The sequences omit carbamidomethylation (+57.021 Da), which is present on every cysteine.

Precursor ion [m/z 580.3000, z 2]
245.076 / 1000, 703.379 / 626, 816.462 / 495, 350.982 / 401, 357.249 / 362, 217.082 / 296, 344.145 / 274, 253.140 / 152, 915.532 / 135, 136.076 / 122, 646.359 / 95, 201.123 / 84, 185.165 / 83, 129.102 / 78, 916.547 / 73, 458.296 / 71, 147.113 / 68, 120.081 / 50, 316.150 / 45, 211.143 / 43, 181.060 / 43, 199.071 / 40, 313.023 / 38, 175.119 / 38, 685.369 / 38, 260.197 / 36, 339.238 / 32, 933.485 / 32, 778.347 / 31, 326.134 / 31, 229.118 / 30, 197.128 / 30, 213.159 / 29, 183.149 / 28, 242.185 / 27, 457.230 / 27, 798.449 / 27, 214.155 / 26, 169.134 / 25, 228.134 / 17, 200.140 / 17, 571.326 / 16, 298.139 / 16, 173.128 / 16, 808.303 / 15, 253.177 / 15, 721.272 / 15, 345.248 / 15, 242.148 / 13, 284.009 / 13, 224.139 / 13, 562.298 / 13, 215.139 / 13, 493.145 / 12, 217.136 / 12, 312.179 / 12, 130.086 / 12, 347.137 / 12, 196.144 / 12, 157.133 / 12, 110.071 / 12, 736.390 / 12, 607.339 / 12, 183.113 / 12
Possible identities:
1) DEVLGGMTPLK (prob. 90%)
Modifications: none; Elemental formula: C50H86N12O17S; Calculated mass: 1158.5955 Da; Precursor mass error: -8.6 ppm; Order not shown by the fragments: D1-E2, G6-M7
Peak assignments:
245.076,b2+
703.379,y7+
816.462,y8+
357.249,y3+
217.082,a2+
344.145,b3+
915.532,y9+
646.359,y6+
201.123,internal EV-CO
185.165,internal VL-CO
129.102,y1-H2O+
458.296,y4+
147.113,y1+
316.150,a3+
211.143,internal PL
685.369,y7-H2O+
260.197,y2+
339.238,y3-H2O+
326.134,b3-H2O+
229.118,internal EV
213.159,internal VL
183.149,internal PL-CO
242.185,y2-H2O+
457.230,b4+
798.449,y8-H2O+
228.134,internal LGG
571.326,y5-H2O+
130.086,y1-NH3+
347.137,internal GGMT

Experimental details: The origin of the sample is Homo sapiens. Fragmentation type: HCD.